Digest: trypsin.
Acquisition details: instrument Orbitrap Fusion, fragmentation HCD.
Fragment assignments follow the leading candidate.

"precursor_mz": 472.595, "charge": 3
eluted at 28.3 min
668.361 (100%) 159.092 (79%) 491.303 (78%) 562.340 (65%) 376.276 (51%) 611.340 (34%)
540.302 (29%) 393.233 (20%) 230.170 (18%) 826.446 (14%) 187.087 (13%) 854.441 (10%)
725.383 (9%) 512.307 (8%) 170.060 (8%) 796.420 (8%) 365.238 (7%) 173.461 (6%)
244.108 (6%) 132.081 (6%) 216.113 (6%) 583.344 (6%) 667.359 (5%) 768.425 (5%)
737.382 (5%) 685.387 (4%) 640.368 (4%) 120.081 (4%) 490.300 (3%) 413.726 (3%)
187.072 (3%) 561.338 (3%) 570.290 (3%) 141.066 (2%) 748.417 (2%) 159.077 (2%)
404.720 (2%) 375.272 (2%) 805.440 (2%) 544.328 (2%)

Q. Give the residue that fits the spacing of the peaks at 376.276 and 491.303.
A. That is a gap of 115.027, so it matches aspartate (D) (residue mass 115.027).

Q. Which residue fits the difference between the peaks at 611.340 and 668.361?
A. Peak-to-peak difference 57.021; matches glycine (G), residue mass 57.021.

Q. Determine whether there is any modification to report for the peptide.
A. Yes. On the peptide: a TMT 6/10/11-plex tag on the N-terminus and a TMT 6/10/11-plex tag on K8.

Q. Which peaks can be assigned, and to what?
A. 376.276 = y1 +K(tmt), 491.303 = y2 +D, 562.340 = y3 +A, 748.417 = y4 +W, 805.440 = y5 +G, 393.233 = b1 +(tmt)-Y, 540.302 = b2 +F, 611.340 = b3 +A, 668.361 = b4 +G, 854.441 = b5 +W, 544.328 = y3-H2O, 365.238 = a1, 512.307 = a2, 583.344 = a3, 640.368 = a4, 826.446 = a5, 159.077 = int. AD-CO, 187.072 = int. AD, 216.113 = int. GW-CO, 244.108 = int. GW, 120.081 = imm(F), 159.092 = imm(W), 230.170 = whole tag

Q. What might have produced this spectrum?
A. (tmt)-YFAGWADK(tmt)
Reliability: near certain

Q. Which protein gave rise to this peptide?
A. Retinaldehyde dehydrogenase 3 (ALDH1A3, P47895), residues 143 to 150 (not unique: other genes encoding it, 1).

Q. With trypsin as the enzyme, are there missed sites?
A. None present.

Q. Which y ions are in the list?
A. y1, y2, y3, y4 and y5.